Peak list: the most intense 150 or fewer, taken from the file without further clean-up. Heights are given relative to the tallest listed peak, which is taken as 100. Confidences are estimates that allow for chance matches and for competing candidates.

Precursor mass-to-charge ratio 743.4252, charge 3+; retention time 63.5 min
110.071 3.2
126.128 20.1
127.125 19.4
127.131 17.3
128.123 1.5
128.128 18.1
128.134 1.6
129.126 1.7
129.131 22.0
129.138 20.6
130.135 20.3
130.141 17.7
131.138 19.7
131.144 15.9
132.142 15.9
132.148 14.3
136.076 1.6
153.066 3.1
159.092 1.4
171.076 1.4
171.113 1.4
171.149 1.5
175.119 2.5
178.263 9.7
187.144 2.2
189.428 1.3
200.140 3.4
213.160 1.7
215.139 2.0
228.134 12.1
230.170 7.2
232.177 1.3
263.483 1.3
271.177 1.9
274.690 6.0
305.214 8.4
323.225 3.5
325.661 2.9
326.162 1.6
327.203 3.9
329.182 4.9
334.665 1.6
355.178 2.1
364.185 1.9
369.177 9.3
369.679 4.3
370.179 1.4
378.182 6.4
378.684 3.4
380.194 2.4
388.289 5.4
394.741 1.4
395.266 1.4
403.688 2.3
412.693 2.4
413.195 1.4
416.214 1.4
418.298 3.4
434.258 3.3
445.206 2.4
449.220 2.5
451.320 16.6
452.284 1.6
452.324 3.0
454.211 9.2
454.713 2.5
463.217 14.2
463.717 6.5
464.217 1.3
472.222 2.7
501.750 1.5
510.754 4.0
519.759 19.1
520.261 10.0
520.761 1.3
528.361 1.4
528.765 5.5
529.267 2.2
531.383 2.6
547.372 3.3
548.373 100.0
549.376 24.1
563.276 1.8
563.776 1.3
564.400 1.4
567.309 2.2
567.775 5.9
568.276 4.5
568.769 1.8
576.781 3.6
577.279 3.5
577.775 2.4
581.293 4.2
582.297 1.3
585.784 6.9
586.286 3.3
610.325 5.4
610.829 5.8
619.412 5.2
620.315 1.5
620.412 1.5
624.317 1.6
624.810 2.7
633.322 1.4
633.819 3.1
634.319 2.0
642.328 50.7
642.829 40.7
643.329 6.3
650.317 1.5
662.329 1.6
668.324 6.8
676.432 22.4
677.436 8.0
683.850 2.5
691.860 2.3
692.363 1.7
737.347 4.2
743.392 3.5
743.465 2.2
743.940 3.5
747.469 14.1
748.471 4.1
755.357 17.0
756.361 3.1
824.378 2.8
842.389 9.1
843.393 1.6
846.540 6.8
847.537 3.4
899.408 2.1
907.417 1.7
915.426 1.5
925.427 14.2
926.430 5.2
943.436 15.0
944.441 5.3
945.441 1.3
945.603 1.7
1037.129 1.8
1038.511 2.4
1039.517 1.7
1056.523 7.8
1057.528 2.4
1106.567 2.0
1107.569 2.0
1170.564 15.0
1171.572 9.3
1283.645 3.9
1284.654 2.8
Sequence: [+304.2071]-EM[+15.9949]SSSTLNLVVAGAPK[+304.2071]
Estimated confidence: 90%
Monoisotopic mass: 2227.2379 Da
Precursor error: +7.1 ppm
Intensity explained: 63%
Backbone bonds with an ion: 15 of 15
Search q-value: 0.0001
Organism: Mus musculus
Order taken from the database: none
Marked peaks: 126.128 reporter, 127.125 reporter, 127.131 reporter, 128.123 reporter, 128.128 reporter, 128.134 reporter, 129.126 reporter, 129.131 reporter, 129.138 reporter, 130.135 reporter, 130.141 reporter, 131.138 reporter, 131.144 reporter, 132.142 reporter, 132.148 reporter, 171.113 int(VA), 187.144 int(TL-CO), 200.140 int(LN-CO), 213.160 int(LV), 215.139 int(TL), 228.134 int(LN), 274.690 y2++, 305.214 whole tag, 327.203 int(NLV), 329.182 int(TLN), 416.214 int(STLN), 434.258 b1+, 451.320 y1+, 452.324 y1+ isotope, 548.373 y2+, 549.376 y2+ isotope, 563.276 b2-H2O+, 581.293 b2+, 582.297 b2+ isotope, 619.412 y3+, 620.412 y3+ isotope, 650.317 b3-H2O+, 668.324 b3+, 676.432 y4+, 677.436 y4+ isotope, 737.347 b4-H2O+, 747.469 y5+, 748.471 y5+ isotope, 755.357 b4+, 756.361 b4+ isotope, 824.378 b5-H2O+, 842.389 b5+, 843.393 b5+ isotope, 846.540 y6+, 847.537 y6+ isotope, 925.427 b6-H2O+, 926.430 b6-H2O+ isotope, 943.436 b6+, 944.441 b6+ isotope, 945.441 b6+ 2nd isotope, 945.603 y7+, 1038.511 b7-H2O+, 1039.517 b7-H2O+ isotope, 1056.523 b7+, 1057.528 b7+ isotope, 1106.567 b8-CH4SO+, 1107.569 b8-CH4SO+ isotope, 1170.564 b8+, 1171.572 b8+ isotope, 1283.645 b9+, 1284.654 b9+ isotope

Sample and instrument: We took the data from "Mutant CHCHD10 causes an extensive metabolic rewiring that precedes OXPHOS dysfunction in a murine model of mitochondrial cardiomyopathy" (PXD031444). Species: Mus musculus. Conditions of this sample: material: heart. Digest: trypsin. Instrument and fragmentation method: Orbitrap Fusion Lumos, HCD.